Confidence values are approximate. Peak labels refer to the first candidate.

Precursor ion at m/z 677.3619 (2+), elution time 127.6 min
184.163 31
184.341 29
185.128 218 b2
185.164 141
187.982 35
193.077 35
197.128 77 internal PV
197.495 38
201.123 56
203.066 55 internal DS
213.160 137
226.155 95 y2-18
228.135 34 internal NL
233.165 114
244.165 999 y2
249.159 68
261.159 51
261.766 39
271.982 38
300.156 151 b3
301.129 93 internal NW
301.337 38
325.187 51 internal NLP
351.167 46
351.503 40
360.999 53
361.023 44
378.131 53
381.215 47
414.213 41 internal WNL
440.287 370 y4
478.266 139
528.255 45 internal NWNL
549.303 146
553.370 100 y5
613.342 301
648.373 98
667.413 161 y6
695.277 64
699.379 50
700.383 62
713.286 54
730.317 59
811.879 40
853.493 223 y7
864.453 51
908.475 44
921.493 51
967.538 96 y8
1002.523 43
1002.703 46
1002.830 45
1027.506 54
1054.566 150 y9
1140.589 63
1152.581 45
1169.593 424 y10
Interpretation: ALDSNWNLPVPK, very high, 99%
Modifications: none | Explained intensity: 57% | Backbone bonds with an ion: 8 of 11 | From protein: L,D-TPase catalytic domain-containing protein (CT1862, Q8KBC7) | Residues: 154-165 | Taxon: Chlorobaculum tepidum

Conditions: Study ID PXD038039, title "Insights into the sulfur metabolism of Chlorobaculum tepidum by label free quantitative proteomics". Sample from Chlorobaculum tepidum TLS. Cleavage enzyme: trypsin. Fragmented by HCD.